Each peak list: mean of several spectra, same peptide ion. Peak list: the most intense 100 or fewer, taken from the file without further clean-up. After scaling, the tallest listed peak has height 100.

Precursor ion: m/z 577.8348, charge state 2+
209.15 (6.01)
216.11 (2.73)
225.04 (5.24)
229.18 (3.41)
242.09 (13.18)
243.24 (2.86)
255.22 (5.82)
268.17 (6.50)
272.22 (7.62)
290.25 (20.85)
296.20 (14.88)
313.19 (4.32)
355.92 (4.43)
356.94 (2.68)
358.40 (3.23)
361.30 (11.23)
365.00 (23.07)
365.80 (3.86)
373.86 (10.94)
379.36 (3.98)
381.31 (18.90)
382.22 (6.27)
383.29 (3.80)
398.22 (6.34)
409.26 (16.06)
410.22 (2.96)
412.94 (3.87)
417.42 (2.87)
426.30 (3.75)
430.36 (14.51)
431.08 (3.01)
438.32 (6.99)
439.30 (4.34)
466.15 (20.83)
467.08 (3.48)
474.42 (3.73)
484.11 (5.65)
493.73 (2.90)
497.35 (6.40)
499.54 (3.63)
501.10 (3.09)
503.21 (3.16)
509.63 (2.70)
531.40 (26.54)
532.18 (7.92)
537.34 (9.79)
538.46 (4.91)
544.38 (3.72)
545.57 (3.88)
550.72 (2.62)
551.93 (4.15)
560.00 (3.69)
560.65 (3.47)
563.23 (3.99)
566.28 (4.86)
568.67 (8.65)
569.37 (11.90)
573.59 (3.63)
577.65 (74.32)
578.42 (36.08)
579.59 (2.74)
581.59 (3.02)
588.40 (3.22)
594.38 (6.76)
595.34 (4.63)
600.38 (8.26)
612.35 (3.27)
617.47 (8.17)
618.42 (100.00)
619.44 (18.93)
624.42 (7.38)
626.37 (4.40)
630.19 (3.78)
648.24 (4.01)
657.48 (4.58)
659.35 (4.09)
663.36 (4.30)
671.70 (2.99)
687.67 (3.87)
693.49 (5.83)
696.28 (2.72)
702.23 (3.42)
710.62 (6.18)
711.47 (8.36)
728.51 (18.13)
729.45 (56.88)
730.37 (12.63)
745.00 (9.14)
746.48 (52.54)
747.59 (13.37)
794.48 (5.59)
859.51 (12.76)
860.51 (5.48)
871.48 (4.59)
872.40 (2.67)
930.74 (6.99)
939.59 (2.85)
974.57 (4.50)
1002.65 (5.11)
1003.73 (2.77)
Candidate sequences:
1. E[Glu->pyro-Glu]LALQSGL[Label:13C(6)]AHK - 0.99
Modifications: cyclisation to pyroglutamate on E1 and a heavy SILAC label on L8
Molecular formula: C45[13C]6H85N15O15
Monoisotopic mass: 1153.6551 Da
Intensity explained: 49%
Cleavages seen: 7 of 10
Protein: Pyruvate kinase I (pykF, P0AD61)
Stretches of unproven order: E1-L2, L8-A9, H10-K11
Ions assigned:
268.17 a3
296.20 b3
373.86 y7^2
381.31 a4
409.26 b4
410.22 b4 isotope
430.36 y8^2
466.15 y9^2
474.42 y4
531.40 y5
537.34 b5
568.67 prec-H2O^2
600.38 y6-H2O
618.42 y6
619.44 y6 isotope
624.42 b6
663.36 b7-H2O
728.51 y7-H2O
729.45 y7-NH3
730.37 y7-NH3 isotope
746.48 y7
747.59 y7 isotope
859.51 y8
860.51 y8 isotope
871.48 b9
872.40 b9 isotope

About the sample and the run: Organism of origin: Escherichia coli. Fragmentation: HCD. Fragment m/z values are accurate only to about 0.5.